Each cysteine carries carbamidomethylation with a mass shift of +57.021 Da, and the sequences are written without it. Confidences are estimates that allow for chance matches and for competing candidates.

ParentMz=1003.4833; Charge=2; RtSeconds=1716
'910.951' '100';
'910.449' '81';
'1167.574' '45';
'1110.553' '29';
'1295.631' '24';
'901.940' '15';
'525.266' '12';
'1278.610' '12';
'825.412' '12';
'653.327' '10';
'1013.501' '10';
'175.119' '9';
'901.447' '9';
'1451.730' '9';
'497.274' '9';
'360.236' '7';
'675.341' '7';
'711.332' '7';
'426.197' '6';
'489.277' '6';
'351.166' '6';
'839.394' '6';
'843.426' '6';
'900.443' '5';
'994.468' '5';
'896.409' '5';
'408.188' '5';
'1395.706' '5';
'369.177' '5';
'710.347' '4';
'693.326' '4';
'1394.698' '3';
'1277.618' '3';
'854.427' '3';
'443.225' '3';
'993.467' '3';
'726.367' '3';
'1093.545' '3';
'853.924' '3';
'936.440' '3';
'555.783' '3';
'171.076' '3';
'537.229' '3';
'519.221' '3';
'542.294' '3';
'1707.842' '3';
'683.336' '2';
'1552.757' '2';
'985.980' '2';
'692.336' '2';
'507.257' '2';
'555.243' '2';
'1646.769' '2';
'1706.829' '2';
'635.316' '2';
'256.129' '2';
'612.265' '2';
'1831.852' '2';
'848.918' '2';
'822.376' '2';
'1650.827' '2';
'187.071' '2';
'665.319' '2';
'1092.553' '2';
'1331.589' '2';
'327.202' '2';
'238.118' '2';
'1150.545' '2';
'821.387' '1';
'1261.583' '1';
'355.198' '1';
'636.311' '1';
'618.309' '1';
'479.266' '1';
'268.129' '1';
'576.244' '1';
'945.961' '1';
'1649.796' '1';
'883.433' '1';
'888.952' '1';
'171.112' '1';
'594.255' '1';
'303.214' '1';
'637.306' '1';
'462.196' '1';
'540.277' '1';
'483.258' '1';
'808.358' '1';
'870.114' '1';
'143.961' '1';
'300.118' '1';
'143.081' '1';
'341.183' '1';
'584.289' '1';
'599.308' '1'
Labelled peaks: y1 = 175.119, y2 = 303.214, y3 = 360.236, y4 = 489.277, y5 = 618.309, y6 = 675.341, y8 = 843.426, y9 = 900.443, y10 = 1013.501, y10 2+ = 507.257, y11 = 1110.553, y11 2+ = 555.783, y12 = 1167.574, y12 2+ = 584.289, y13 = 1295.631, y14 = 1394.698, y15 = 1451.730, y15 2+ = 726.367, y16 = 1552.757, y17 = 1649.796, y17 2+ = 825.412, y18 = 1706.829, y18 2+ = 853.924, y19 2+ = 910.449, b2 = 187.071, b3 = 300.118, b6 = 555.243, b7 = 612.265, b8 = 711.332, b9 = 839.394, b10 = 896.409, b11 = 993.467, b20 = 1831.852, y9-NH3 = 883.433, y11-H2O = 1092.553, y11-NH3 = 1093.545, y12-NH3 = 1150.545, y13-H2O = 1277.618, y13-NH3 = 1278.610, y19-H2O 2+ = 901.447, y19-NH3 2+ = 901.940, b6-H2O = 537.229, b7-H2O = 594.255, b8-H2O = 693.326, b9-H2O = 821.387, b9-NH3 = 822.376, a8 = 683.336, p-H2O 2+ = 994.468, internal P[Oxidation]G-CO = 143.081, internal P[Oxidation]G = 171.076, internal GPT-H2O = 238.118, internal GPT = 256.129, internal P[Oxidation]GP = 268.129, internal PTGV = 355.198, internal P[Oxidation]GPT = 369.177, internal P[Oxidation]GPTG = 426.197, internal PTGVQ = 483.258, internal P[Oxidation]GPTGV = 525.266, internal PTGVQG = 540.277, y18 2+ 13C = 854.427, y19 2+ 13C = 910.951, y14 13C = 1395.706, y18 13C = 1707.842
Assignment: GEP[Oxidation]GPTGVQGPP[Oxidation]GPAGEEGKR
Assignment confidence: 0.90
Alternative assignments: none
Chemical formula: C83H132N26O32; Mass error: +1.0 ppm; Protein match: Alpha1 chain of type I collagen (COL1A1, A0A1S7J210); Residues: 451-471; Species: Sus scrofa; Observed mass: 2004.952 Da

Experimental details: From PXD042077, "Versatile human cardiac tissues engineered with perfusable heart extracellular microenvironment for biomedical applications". Sampled organism(s): Sus scrofa domesticus. Porcine hearts decellularized and processed to ECM hydrogel; bottom-up proteomics digestion; LC-MS/MS on Q Exactive HF. Conditions of this sample: material: decellularized heart extracellular matrix hydrogel. The sample was digested using trypsin. Fragmentation by HCD; spectra measured on Q Exactive HF.